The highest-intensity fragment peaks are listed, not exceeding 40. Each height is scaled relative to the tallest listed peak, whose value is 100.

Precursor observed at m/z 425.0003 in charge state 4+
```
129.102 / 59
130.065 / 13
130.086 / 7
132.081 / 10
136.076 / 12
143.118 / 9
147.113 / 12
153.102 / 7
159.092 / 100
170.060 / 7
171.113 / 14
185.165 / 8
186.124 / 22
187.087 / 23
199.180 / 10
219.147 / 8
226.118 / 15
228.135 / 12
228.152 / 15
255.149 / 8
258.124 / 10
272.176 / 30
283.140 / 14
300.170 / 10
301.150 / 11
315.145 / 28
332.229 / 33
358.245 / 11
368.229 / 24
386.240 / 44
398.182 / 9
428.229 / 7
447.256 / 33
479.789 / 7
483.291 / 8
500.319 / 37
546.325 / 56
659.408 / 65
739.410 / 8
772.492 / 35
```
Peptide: KIGSPQGAWIIVDGKK
Confidence: 99%
Formula: C78H129N21O21 | Calculated mass: 1695.9672 Da | Error: +2.9 ppm | Cleavages seen: 9 of 15 | From protein: 8-amino-7-oxononanoate synthase (COPRO5265_1289, B5Y9Z4) | Residues: 24-39 | Protein's organism: Coprothermobacter proteolyticus | Observed mass: 1695.972 Da
Marked peaks:
```
129.102 / 59 "y1-H2O"
130.065 / 13 "?"
130.086 / 7 "y1-NH3"
132.081 / 10 "?"
136.076 / 12 "?"
143.118 / 9 "internal IG-CO"
147.113 / 12 "y1"
153.102 / 7 "?"
159.092 / 100 "W immonium"
170.060 / 7 "?"
171.113 / 14 "internal IG"
185.165 / 8 "?"
186.124 / 22 "internal GK"
187.087 / 23 "?"
199.180 / 10 "?"
219.147 / 8 "?"
226.118 / 15 "internal PQ"
228.135 / 12 "?"
228.152 / 15 "?"
255.149 / 8 "?"
258.124 / 10 "internal AW"
272.176 / 30 "internal WI-CO"
283.140 / 14 "internal PQG"
300.170 / 10 "internal WI"
301.150 / 11 "internal DGK"
315.145 / 28 "internal GAW"
332.229 / 33 "y3"
358.245 / 11 "a4"
368.229 / 24 "b4-H2O"
386.240 / 44 "b4"
398.182 / 9 "?"
428.229 / 7 "internal GAWI"
447.256 / 33 "y4"
479.789 / 7 "y8++"
483.291 / 8 "b5"
500.319 / 37 "?"
546.325 / 56 "y5"
659.408 / 65 "y6"
739.410 / 8 "b8"
772.492 / 35 "y7"
```

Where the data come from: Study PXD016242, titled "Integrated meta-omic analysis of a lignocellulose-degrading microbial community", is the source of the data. Cells separated from substrate by centrifugation, bead-beating lysis, SDS-PAGE with each lane cut into 16 slices, in-gel trypsin digestion, C18 desalting; nanoLC-MS/MS on Q Exactive, 90 min gradient, data-dependent top-10, label-free quantification. Sample details: organism: SEM1b microbial consortium (Ruminiclostridium thermocellum, Coprothermobacter proteolyticus, Methanothermobacter thermautotrophicus and others); material: cells from culture; medium: spruce cellulose medium; time: 38 h. Enzyme: trypsin. The measurements used Q Exactive as the mass spectrometer and HCD for fragmentation.